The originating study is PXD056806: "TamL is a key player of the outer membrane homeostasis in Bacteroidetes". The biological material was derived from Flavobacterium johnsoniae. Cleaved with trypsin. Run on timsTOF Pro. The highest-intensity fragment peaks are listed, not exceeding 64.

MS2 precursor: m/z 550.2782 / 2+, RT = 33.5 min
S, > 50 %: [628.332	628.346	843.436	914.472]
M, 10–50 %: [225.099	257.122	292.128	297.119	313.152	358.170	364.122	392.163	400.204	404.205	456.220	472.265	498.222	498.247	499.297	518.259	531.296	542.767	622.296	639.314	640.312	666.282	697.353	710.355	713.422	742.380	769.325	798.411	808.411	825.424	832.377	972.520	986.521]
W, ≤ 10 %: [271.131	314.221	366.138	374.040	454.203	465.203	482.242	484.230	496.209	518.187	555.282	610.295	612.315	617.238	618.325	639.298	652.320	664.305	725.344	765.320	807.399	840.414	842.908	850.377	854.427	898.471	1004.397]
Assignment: NAATNPNGVNK
Conf.: 0.99
Other candidates: none found
Mods: none
Molecular formula: C44H74N16O17
Monoisotopic mass: 1098.5418 Da
Matched intensity: 36%
Backbone bonds with an ion: 5 of 10
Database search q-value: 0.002
Species: Flavobacterium johnsoniae
Observed mass: 1098.542 Da
Residues whose order the peaks leave open: N1-A2, N7-K11
Fragment annotation:
* 843.436 = y(8)
* 628.346 = y(6)
* 914.472 = y(9)
* 742.380 = y(7)
* 531.296 = y(5)
* 825.424 = y(8)-H2O
* 257.122 = b(3)
* 358.170 = b(4)
* 313.152 = int TNP
* 666.282 = b(7)-NH3
* 454.203 = b(5)-H2O
* 725.344 = y(7)-NH3